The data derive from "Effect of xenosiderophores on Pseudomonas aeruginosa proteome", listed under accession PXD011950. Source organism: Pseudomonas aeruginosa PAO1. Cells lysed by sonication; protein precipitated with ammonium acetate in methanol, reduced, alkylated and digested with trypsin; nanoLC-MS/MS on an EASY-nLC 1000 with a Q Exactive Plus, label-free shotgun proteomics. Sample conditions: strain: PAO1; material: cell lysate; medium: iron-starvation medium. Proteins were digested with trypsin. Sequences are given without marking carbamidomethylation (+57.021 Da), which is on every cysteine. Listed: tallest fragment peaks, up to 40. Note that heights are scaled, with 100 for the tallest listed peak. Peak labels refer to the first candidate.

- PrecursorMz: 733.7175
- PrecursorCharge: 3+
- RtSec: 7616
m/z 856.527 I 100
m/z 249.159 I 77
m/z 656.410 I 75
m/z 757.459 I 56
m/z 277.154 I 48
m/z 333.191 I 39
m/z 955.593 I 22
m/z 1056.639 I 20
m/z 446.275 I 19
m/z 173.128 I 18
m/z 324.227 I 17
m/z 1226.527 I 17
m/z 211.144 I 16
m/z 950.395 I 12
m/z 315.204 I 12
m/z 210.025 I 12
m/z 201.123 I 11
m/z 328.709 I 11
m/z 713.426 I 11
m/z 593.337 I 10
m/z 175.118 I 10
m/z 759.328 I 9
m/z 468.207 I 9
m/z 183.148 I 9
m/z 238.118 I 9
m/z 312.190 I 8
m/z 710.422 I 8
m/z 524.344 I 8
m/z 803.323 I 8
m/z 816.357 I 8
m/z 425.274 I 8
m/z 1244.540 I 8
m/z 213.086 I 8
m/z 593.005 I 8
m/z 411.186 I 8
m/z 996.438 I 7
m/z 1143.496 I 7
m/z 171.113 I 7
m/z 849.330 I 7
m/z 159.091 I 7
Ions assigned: 333.191 y2 +WK, 446.275 y3 +L, 656.410 y5 +PL, 328.709 y5++, 757.459 y6 +T, 856.527 y7 +V, 955.593 y8 +V, 1056.639 y9 +T, 277.154 b2 +YL, 759.328 b6, 816.357 b7 +G, 1143.496 b10 +PTE, 1244.540 b11 +T, 996.438 b9-H2O, 1226.527 b11-H2O, 249.159 a2, 173.128 internal TV-CO, 183.148 internal PL-CO, 201.123 internal TV, 211.144 internal PL, 312.190 internal TPL, 324.227 internal PLL, 425.274 internal TPLL, 159.091 imm W
Rank 1: YLFN[Deamidated]GYGPTETVVTPLLWK, probability 95%
Error: +0.3 ppm; Explained intensity: 81%; Bonds covered: 10 of 18; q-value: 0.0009; Precursor neutral mass: 2198.131 Da